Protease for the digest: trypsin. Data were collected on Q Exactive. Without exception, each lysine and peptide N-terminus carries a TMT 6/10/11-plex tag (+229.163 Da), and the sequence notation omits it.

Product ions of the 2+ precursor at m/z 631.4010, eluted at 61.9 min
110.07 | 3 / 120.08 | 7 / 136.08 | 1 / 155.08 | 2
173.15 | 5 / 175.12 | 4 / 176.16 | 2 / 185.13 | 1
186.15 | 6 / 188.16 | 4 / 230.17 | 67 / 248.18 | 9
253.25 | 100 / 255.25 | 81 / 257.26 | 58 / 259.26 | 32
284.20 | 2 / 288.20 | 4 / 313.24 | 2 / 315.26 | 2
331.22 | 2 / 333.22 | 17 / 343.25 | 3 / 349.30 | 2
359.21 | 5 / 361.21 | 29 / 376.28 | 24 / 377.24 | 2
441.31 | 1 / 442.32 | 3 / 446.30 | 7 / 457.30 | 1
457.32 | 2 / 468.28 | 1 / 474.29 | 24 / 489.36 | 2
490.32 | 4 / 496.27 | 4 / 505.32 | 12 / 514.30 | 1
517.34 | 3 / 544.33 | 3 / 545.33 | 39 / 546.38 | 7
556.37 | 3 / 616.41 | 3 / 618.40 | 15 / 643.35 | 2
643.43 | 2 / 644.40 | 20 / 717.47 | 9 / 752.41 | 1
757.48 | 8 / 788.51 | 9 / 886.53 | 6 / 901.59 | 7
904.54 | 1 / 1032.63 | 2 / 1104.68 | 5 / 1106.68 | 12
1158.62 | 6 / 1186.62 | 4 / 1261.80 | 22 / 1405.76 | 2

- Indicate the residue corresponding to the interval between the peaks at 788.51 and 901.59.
  A difference of 113.08 is observed; it matches leucine or isoleucine (L/I), residue mass 113.08.

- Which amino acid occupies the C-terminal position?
  Lysine (K).

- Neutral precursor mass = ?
  1260.787 Da, where the mass equals 2 times (m/z − 1.00728).

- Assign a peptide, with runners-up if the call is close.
  MLAVLEK (high)

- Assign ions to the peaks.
  m/z 230.17: whole tag
m/z 284.20: int LAV
m/z 333.22: a1
m/z 361.21: b1
m/z 376.28: y1
m/z 446.30: a2
m/z 474.29: b2
m/z 505.32: y2
m/z 517.34: a3
m/z 545.33: b3
m/z 616.41: a4
m/z 618.40: y3
m/z 644.40: b4
m/z 717.47: y4
m/z 757.48: b5
m/z 788.51: y5
m/z 886.53: b6
m/z 901.59: y6
m/z 1261.80: precursor

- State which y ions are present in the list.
  y1, y2, y3, y4, y5 and y6.